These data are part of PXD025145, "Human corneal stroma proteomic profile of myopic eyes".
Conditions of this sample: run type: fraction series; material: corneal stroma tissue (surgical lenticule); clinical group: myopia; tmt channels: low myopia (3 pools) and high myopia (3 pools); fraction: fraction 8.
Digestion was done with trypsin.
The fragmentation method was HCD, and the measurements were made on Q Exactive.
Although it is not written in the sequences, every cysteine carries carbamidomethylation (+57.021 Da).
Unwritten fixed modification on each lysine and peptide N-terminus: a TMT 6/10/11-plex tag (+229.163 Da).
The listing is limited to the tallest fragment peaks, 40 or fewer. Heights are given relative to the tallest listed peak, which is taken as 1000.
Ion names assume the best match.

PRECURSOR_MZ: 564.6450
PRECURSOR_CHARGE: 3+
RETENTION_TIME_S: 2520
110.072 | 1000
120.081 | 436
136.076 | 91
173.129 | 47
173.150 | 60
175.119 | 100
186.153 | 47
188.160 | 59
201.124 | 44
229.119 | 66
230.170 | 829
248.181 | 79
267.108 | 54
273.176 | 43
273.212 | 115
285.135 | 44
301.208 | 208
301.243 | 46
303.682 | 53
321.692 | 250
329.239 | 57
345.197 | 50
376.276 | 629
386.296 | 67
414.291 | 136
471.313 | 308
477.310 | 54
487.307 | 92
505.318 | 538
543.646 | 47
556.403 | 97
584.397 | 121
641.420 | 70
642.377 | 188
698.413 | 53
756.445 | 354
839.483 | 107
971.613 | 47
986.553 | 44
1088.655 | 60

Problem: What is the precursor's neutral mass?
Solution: 1690.913 Da; that is (m/z − 1.00728) times 3.

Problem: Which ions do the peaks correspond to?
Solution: imm. H at 110.072; imm. F at 120.081; tag ion at 230.170; int. HE at 267.108; a1 at 273.212; int. FH at 285.135; b1 at 301.208; y3++ at 321.692; y1 at 376.276; a2 at 386.296; b2 at 414.291; b3 at 471.313; y2-H2O at 487.307; y2 at 505.318; a4 at 556.403; b4 at 584.397; b5 at 641.420; y3 at 642.377; b6 at 756.445; b7-CH4SO at 839.483; b8-CH4SO at 986.553

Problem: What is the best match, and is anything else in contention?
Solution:
- AIGIGDM(+15.99)FHEK: 99%

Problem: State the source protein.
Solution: Collagen alpha-2(VI) chain (COL6A2, P12110), residues 756 to 766.

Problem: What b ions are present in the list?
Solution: b1, b2, b3, b4, b5 and b6.

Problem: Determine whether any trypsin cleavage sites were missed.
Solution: None.

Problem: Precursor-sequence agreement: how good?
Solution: The calculated m/z equals 564.6446; accordingly, the error equals +0.8 ppm.